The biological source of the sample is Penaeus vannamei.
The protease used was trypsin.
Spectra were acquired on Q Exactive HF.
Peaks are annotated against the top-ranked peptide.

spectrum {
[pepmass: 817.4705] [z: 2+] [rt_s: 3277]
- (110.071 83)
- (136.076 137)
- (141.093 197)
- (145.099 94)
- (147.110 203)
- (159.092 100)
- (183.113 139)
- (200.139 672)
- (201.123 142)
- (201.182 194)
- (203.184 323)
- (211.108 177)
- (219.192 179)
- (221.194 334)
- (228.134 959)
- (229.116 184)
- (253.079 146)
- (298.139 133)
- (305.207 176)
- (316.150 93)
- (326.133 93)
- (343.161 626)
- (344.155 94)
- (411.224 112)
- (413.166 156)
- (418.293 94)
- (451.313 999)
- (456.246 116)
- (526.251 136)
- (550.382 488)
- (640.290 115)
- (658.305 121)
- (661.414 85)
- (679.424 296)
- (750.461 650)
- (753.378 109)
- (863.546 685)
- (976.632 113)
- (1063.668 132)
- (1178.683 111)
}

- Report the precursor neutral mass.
  That works out to 1632.926 Da: (m/z − 1.00728) × 2.

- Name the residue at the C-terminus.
  Residue: lysine (K).

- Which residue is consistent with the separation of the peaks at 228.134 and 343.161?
  A difference of 115.027 is observed; it matches aspartate (D), residue mass 115.027.

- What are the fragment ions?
  451.313 y1+ +K(+304.21)
550.382 y2+ +V
679.424 y3+ +E
750.461 y4+ +A
863.546 y5+ +I
976.632 y6+ +I
1063.668 y7+ +S
1178.683 y8+ +D
228.134 b2+ +NL
343.161 b3+ +D
456.246 b4+ +L
658.305 b6+ +DS
661.414 y3-H2O+
211.108 b2-NH3+
326.133 b3-NH3+
640.290 b6-H2O+
753.378 b7-H2O+
200.139 a2+
183.113 internal SI-H2O
201.123 internal SI
229.116 internal LD
298.139 internal LDS-H2O
316.150 internal LDS

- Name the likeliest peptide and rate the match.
  NLDLDSIIAEVK(+304.21) - 0.99

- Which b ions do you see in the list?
  b2, b3, b4 and b6.

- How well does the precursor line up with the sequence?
  Referenced to the computed m/z of 817.4693, the error is +1.4 ppm.

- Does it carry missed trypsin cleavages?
  No site was missed.

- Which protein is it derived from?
  Keratin, type II cytoskeletal 5 (KRT5, P13647, Homo sapiens), residues 332 to 343; the same sequence is also encoded elsewhere (other genes: 3).